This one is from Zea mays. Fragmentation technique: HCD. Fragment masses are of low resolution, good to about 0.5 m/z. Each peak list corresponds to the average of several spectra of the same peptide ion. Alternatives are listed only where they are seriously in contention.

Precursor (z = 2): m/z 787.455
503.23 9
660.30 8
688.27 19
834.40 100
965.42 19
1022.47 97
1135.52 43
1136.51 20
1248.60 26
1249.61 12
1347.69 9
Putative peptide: LLVLLGMPFSENIK
Probability correct: 0.99
Close rivals: n/a
Calculated mass: 1572.8949 Da
Explained intensity: 93%
Cleavages seen: 7 of 13
Residues the ladder does not order: P8-S10, E11-K14
Fragment ions: 834.40 [y7+], 1022.47 [y9+], 1135.52 [y10+], 1248.60 [y11+], 1136.51 [y10+ iso1], 965.42 [y8+], 1249.61 [y11+ iso1], 503.23 [y4+], 1347.69 [y12+]